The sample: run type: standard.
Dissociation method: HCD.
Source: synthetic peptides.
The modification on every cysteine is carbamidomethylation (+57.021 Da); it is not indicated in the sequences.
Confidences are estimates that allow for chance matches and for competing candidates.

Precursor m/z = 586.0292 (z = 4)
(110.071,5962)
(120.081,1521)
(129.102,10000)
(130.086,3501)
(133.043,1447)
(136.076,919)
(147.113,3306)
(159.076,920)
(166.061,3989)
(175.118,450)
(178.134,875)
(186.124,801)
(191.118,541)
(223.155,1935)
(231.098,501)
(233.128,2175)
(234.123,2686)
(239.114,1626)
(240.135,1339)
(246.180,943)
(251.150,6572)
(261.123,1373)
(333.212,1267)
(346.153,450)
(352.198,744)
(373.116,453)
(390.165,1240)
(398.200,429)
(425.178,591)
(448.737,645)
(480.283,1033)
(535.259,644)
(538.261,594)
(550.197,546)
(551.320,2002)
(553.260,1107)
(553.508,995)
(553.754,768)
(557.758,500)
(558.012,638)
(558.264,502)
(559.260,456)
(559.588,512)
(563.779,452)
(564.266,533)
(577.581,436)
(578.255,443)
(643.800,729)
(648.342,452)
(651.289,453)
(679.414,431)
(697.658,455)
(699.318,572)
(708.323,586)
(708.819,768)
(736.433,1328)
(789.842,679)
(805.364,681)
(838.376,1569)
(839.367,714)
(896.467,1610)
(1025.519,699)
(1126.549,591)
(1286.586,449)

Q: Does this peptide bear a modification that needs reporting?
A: Negative.

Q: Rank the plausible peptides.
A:
1) IHTGEKPYECTECGKAFSVK, very strong, 99%

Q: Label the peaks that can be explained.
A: 129.102 y1-H2O, 251.150 b2, 110.071 Imm-H, 130.086 y1-NH3, 147.113 y1, 233.128 internal PY-CO, 551.320 y5, 223.155 a2, 239.114 internal HT, 896.467 y8, 838.376 y14++, 120.081 Imm-F, 133.043 Imm-C(cam), 261.123 internal PY, 736.433 y7, 333.212 y3, 390.165 internal PYE, 480.283 y4, 246.180 y2, 159.076 internal TG, 136.076 Imm-Y, 186.124 internal GK, 708.819 y12++ M+1, 352.198 b3, 643.800 y11++, 1025.519 y9, 789.842 y13++, 448.737 y8++, 558.012 y19++++ M+1, 538.261 b5, 425.178 internal HTGE, 1126.549 y10, 708.323 y12++, 699.318 b18+++, 550.197 internal PYEC, 558.264 y19++++ M+2, 231.098 internal TE, 557.758 y19++++, 559.260 y14+++, 697.658 y18+++, 563.779 y10++, 648.342 b6-H2O, 346.153 internal CGK, 1286.586 y11, 679.414 y6